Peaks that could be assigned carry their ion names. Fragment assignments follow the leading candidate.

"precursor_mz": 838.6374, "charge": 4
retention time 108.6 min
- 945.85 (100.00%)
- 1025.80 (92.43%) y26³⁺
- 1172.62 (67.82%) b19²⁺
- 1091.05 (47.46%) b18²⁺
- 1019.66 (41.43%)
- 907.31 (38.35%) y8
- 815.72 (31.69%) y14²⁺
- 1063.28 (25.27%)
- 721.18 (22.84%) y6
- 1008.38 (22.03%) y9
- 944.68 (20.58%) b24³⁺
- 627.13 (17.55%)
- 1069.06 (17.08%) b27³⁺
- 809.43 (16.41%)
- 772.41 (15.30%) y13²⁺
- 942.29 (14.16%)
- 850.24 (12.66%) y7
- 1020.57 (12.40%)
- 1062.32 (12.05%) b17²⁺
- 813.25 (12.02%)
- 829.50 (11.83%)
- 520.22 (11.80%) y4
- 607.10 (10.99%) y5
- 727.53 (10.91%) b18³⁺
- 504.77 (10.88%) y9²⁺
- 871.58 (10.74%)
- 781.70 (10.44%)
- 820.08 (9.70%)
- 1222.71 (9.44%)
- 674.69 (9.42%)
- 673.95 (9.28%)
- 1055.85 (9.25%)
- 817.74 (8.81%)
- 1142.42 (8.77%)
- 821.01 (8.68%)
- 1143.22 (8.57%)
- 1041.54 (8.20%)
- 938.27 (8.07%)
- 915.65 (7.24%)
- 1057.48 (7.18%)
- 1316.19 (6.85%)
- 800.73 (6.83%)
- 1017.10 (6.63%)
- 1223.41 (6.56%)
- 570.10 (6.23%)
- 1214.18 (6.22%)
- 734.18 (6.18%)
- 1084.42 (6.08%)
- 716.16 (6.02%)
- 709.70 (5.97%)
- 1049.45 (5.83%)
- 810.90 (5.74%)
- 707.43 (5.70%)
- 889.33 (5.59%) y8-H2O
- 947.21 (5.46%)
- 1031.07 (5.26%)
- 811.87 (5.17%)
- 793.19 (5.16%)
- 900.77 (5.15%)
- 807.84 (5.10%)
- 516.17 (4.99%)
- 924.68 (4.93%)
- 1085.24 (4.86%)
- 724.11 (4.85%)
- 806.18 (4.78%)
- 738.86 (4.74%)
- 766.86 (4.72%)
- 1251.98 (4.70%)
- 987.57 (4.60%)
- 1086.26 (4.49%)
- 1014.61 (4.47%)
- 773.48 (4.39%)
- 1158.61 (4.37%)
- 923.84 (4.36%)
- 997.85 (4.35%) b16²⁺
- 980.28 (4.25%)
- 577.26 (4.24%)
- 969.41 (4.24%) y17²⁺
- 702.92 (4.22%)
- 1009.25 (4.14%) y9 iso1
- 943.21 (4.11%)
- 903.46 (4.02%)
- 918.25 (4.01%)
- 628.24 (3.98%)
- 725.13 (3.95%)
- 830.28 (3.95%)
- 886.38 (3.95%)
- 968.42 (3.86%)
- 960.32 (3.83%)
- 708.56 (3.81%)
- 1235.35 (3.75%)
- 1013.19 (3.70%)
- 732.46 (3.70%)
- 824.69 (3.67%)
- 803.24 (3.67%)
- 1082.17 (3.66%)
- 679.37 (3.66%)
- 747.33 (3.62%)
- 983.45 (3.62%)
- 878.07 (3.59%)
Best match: YLDFIHVM[+15.9949]TYDLHGSWEGYTGENSPLYK
ID confidence: near certain
PTMs: oxidation on M8
Theoretical neutral mass: 3350.5230 Da
Explained intensity: 42%
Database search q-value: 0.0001
Observed mass: 3350.520 Da
Order not shown by the fragments: Y1-L2, D3-D11, L12-G14, P25-Y27

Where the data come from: The protease used was trypsin. Tandem mass spectra were obtained on Orbitrap Fusion Lumos by means of CID fragmentation. The fragment scans are low resolution (about ±0.5 m/z).